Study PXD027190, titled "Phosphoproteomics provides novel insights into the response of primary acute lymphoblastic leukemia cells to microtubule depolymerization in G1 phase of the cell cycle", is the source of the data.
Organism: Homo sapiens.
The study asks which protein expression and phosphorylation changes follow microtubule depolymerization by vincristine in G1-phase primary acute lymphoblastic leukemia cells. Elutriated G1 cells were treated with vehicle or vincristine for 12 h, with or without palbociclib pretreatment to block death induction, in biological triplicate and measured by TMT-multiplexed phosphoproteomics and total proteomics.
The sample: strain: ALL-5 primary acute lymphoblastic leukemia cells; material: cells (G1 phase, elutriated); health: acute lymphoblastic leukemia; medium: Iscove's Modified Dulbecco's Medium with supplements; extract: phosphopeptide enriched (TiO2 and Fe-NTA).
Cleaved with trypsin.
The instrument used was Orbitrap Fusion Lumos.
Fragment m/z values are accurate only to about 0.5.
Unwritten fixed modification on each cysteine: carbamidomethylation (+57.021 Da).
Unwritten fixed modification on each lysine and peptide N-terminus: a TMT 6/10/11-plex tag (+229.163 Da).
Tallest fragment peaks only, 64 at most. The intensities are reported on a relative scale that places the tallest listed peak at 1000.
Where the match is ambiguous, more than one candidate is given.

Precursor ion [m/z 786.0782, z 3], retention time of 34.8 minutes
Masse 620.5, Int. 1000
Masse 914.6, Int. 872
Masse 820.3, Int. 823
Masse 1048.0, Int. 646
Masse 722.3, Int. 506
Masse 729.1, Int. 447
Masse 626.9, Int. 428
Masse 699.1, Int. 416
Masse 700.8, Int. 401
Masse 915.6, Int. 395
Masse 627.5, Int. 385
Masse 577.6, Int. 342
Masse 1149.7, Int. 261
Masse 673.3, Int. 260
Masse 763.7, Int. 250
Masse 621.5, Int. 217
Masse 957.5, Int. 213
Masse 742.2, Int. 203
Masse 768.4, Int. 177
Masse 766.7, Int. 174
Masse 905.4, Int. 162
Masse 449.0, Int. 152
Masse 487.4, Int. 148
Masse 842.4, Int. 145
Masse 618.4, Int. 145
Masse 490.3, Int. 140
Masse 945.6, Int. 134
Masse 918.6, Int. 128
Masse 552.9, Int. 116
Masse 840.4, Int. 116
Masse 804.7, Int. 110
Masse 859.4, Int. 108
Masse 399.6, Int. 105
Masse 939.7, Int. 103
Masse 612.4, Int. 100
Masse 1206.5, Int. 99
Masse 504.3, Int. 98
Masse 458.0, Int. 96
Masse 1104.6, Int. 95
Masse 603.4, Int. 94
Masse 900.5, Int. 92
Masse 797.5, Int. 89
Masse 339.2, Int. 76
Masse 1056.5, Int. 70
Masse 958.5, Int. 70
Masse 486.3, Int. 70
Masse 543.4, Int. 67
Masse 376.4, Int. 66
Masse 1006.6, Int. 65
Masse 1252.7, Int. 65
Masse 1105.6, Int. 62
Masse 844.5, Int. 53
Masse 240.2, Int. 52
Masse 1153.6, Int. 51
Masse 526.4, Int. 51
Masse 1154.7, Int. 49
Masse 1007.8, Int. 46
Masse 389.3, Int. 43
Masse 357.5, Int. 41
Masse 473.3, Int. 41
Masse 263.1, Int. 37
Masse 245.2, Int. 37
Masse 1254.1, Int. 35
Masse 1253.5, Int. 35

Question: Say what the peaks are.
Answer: 263.1: y_2 +ED, 620.5: y_3 +K, 900.5: y_5 +S(ph)L, 957.5: y_6 +G, 1104.6: y_7 +F, 552.9: y_7(2+), 673.3: y_10(2+) +AAV, 722.3: y_11(2+) +P, 914.6: b_6, 458.0: b_6(2+), 1153.6: b_9 +PAA, 577.6: b_9(2+), 1252.7: b_10 +V, 626.9: b_10(2+), 700.8: b_11(2+) +F, 729.1: b_12(2+) +G, 1048.0: b_15(2+) +S(ph)LK, 245.2: y_2-18, 603.4: y_3-17, 859.4: y_6-98, 1006.6: y_7-98, 797.5: b_5-18, 763.7: b_13-98(2+), 820.3: b_14-98(2+), 621.5: y_3 13C, 915.6: b_6 13C, 1253.5: b_10 13C

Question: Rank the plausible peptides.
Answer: LEQQSVPAAVFGS(ph)LKED, probability 99%

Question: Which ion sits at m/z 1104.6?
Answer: m/z 1104.6 represents y_7, namely the last 7 residues (FGSLKED), charge 1+.